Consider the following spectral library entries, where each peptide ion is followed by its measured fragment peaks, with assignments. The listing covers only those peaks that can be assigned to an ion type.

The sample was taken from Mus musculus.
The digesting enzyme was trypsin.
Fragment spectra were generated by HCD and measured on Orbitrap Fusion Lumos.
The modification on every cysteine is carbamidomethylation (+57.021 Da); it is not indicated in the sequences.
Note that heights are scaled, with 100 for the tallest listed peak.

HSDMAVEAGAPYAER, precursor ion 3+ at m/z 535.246
1. 635.32 / 100 = y5
2. 763.38 / 57 = y7
3. 318.16 / 55 = y5 2+
4. 770.31 / 49 = b7
5. 641.27 / 49 = b6
6. 542.21 / 46 = b5
7. 834.41 / 24 = y8
8. 421.18 / 19 = b8 2+
9. 385.66 / 18 = b7 2+
10. 898.38 / 16 = b9
11. 375.20 / 14 = y3
12. 175.12 / 13 = y1
13. 963.46 / 13 = y9
14. 136.08 / 12 = imm Y
15. 538.26 / 11 = y4
16. 321.14 / 9 = b6 2+
17. 706.36 / 7 = y6
Match confidence: 99%